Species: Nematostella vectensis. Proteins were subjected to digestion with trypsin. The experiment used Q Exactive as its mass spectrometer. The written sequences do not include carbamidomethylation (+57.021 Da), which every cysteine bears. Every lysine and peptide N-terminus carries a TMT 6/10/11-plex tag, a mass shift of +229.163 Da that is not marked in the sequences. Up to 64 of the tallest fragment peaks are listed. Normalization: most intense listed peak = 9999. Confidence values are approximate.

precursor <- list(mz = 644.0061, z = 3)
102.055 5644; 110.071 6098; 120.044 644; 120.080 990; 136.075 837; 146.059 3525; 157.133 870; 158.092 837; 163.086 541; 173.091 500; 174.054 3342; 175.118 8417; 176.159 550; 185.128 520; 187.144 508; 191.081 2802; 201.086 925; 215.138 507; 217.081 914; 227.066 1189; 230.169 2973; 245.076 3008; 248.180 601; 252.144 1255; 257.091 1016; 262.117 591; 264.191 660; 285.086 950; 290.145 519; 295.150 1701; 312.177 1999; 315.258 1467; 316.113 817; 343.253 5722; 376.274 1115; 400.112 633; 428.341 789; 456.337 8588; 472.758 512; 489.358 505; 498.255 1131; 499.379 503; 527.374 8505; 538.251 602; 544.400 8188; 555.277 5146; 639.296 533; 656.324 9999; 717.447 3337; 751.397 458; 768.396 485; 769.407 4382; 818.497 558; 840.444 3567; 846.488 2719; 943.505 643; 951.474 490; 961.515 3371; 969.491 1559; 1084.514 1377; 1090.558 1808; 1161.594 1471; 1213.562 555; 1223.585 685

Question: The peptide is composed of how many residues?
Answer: It has 14 residues.

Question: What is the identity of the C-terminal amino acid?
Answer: R, arginine.

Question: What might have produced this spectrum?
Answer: LIAW(+3.99)EDEALTGWHR (90%)

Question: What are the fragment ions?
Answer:
102.055  imm. E
110.071  imm. H
157.133  int. IA-CO
158.092  y1-NH3
173.091  int. EA-CO
175.118  y1
185.128  int. IA
187.144  int. LT-CO
201.086  int. EA
215.138  int. LT
217.081  int. ED-CO
227.066  int. ED-H2O
230.169  whole tag
245.076  int. ED
262.117  int. AW(+3.99)
295.150  y2-NH3
312.177  y2
315.258  a1
316.113  int. DEA
343.253  b1
428.341  a2
456.337  b2
498.255  y3
499.379  a3
527.374  b3
538.251  y4-NH3
555.277  y4
639.296  y5-NH3
656.324  y5
717.447  b4
751.397  y6-H2O
769.407  y6
818.497  a5
840.444  y7
846.488  b5
943.505  b6-H2O
951.474  y8-H2O
961.515  b6
969.491  y8
1084.514  y9
1090.558  b7
1161.594  b8
1213.562  y10